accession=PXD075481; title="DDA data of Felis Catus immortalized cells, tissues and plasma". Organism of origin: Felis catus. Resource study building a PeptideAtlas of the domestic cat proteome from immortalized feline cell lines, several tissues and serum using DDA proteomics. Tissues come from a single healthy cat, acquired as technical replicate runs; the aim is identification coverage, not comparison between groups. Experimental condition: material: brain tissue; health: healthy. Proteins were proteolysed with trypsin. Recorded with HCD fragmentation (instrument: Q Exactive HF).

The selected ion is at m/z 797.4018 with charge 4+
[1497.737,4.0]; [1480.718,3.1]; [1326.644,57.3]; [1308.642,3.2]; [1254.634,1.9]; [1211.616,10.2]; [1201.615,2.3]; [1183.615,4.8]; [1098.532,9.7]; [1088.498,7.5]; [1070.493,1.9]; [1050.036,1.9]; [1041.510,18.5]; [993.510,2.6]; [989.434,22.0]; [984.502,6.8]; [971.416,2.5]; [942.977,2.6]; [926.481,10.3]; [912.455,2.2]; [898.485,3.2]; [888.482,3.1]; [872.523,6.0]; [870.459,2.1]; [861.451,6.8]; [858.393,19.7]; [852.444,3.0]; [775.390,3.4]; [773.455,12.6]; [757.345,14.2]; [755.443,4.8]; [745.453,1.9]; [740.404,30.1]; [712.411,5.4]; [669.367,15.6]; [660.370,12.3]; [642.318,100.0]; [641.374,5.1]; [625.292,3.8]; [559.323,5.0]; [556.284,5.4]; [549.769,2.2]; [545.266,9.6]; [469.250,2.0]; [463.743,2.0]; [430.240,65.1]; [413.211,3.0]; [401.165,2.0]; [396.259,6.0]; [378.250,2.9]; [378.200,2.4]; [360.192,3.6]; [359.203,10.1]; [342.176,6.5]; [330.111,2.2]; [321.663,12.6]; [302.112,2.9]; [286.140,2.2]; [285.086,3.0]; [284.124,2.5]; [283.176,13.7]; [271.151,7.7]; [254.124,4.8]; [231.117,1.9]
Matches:
1) NRPTSIAWDGLDPGKLYTLVMTDPDAPSR: secure, 99%
Modified residues: none; Formula: C140H220N38O45S; Theoretical neutral mass: 3185.5815 Da; Mass error: -1.1 ppm; Protein match: Phosphatidylethanolamine-binding protein 1 (PEBP1, A0ABI7Z938); Order taken from the database: N1-R2, P3-T4, P13-G14, K15-L16, P27-R29
Peak assignments:
[1497.737,4.0] "b28-H2O 2+"; [1480.718,3.1] "b14"; [1326.644,57.3] "b12"; [1308.642,3.2] "b12-H2O"; [1254.634,1.9] "n/a"; [1211.616,10.2] "b11"; [1201.615,2.3] "n/a"; [1183.615,4.8] "a11"; [1098.532,9.7] "b10"; [1088.498,7.5] "y10"; [1070.493,1.9] "y10-H2O"; [1050.036,1.9] "b19 2+"; [1041.510,18.5] "b9"; [993.510,2.6] "b18 2+"; [989.434,22.0] "y9"; [984.502,6.8] "b18-H2O 2+"; [971.416,2.5] "y9-H2O"; [942.977,2.6] "b17 2+"; [926.481,10.3] "b8"; [912.455,2.2] "n/a"; [898.485,3.2] "a8"; [888.482,3.1] "n/a"; [872.523,6.0] "n/a"; [870.459,2.1] "n/a"; [861.451,6.8] "b16 2+"; [858.393,19.7] "y8"; [852.444,3.0] "b16-H2O 2+"; [775.390,3.4] "n/a"; [773.455,12.6] "n/a"; [757.345,14.2] "y7"; [755.443,4.8] "n/a"; [745.453,1.9] "n/a"; [740.404,30.1] "b7"; [712.411,5.4] "a7"; [669.367,15.6] "b6"; [660.370,12.3] "internal PGKLYT"; [642.318,100.0] "y6"; [641.374,5.1] "a6"; [625.292,3.8] "y6-NH3"; [559.323,5.0] "internal PGKLY"; [556.284,5.4] "b5"; [549.769,2.2] "b10 2+"; [545.266,9.6] "y5"; [469.250,2.0] "b4"; [463.743,2.0] "b8 2+"; [430.240,65.1] "y4"; [413.211,3.0] "y4-NH3"; [401.165,2.0] "internal DGLD"; [396.259,6.0] "internal PGKL"; [378.250,2.9] "n/a"; [378.200,2.4] "internal LYT"; [360.192,3.6] "internal LYT-H2O"; [359.203,10.1] "y3"; [342.176,6.5] "y3-NH3"; [330.111,2.2] "n/a"; [321.663,12.6] "y6 2+"; [302.112,2.9] "internal WD"; [286.140,2.2] "internal PTS"; [285.086,3.0] "n/a"; [284.124,2.5] "internal PDA"; [283.176,13.7] "internal PGK"; [271.151,7.7] "b2"; [254.124,4.8] "b2-NH3"; [231.117,1.9] "internal VM"